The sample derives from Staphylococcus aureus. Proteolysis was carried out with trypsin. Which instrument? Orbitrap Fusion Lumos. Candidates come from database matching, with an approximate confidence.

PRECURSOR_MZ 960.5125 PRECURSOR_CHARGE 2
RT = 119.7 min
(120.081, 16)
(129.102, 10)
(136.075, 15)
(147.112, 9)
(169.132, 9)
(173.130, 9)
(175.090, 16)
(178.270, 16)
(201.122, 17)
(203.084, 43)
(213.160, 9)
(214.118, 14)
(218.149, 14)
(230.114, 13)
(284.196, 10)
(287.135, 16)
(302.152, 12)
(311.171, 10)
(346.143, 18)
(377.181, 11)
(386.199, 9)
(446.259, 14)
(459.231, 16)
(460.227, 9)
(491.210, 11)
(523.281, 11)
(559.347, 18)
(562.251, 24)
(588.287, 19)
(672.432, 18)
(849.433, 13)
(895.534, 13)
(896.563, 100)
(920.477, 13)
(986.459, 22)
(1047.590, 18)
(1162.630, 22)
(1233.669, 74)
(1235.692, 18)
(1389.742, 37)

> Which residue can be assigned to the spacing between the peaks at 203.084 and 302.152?
The gap comes to 99.068. The residue that fits is valine (V), residue mass 99.068.

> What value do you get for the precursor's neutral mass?
Multiplying (m/z − 1.00728) by 2 gives a neutral mass of 1919.010 Da.

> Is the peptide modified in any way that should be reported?
None.

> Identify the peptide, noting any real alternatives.
AMVTQGVADEFVIIDIAK
Confidence: high, 99%

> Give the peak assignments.
ion	m/z
y11	1233.669
b2	203.084
y10	1162.630
y5	559.347
y6	672.432
y2-NH3	201.122
a2	175.090
immonium F	120.081
internal-TQG	287.135
y2	218.149
y4	446.259
internal-TQ	230.114
b3	302.152
internal-DEFV	491.210
y1-H2O	129.102
y1	147.112
internal-VI	213.160
internal-VTQG	386.199

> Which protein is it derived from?
L-lactate dehydrogenase 2 (ldh2, P65258), residues 23 to 40.

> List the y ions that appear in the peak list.
y1, y2, y4, y5, y6, y10 and y11.

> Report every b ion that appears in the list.
b2 and b3.